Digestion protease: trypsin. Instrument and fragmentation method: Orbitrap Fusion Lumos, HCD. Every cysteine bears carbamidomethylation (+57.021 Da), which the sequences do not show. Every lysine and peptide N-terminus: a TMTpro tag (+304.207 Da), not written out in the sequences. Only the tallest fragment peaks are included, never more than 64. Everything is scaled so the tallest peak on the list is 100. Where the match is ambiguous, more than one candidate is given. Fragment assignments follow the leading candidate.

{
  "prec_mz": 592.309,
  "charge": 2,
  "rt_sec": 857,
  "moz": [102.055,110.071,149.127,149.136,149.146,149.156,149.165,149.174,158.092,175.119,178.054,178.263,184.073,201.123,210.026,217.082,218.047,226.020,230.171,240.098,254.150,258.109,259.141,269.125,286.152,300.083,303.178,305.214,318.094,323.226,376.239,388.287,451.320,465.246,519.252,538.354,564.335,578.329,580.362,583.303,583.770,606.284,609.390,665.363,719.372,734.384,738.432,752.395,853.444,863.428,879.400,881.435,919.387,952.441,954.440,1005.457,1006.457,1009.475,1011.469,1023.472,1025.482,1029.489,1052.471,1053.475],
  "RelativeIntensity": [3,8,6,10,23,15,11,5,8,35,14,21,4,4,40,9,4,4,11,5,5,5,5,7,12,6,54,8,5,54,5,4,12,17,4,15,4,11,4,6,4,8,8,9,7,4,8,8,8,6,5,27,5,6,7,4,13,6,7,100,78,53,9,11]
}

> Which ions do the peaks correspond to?
175.119 -> y1 +R | 303.178 -> y2 +Q | 519.252 -> y4 +SE | 606.284 -> y5 +S | 719.372 -> y6 +L | 465.246 -> b1 +C | 578.329 -> b2 +L | 665.363 -> b3 +S | 752.395 -> b4 +S | 881.435 -> b5 +E | 158.092 -> y1-NH3 | 286.152 -> y2-NH3 | 734.384 -> b4-H2O | 863.428 -> b5-H2O | 853.444 -> a5 | 583.303 -> precursor-H2O^2 | 102.055 -> E immonium | 305.214 -> tag ion

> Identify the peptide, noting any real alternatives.
CLSSEQR
Confidence: 99%

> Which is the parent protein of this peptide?
Sorbin and SH3 domain containing 1 (Sorbs1, A0A5F8MPJ2), residues 1057 to 1063.

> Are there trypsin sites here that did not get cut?
None present.

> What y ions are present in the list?
y1, y2, y4, y5 and y6.